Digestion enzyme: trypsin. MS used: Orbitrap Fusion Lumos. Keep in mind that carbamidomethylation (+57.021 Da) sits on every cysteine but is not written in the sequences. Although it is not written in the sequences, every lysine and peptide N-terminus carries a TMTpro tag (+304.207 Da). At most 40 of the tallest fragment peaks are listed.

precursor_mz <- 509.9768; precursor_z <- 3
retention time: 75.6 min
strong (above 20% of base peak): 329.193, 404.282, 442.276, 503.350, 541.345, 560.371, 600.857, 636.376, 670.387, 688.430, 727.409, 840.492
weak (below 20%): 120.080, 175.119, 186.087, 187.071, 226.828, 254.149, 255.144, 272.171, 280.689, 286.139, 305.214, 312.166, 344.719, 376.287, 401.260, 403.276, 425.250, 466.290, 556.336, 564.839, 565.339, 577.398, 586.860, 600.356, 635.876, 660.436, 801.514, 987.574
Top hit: RINLEM[Oxidation]K (weak, 50%)
Neutral mass: 1526.909 Da
Labelled peaks: b3 2+ = 344.719, b4 2+ = 401.260, a3 = 660.436, b3 = 688.430, b4 = 801.514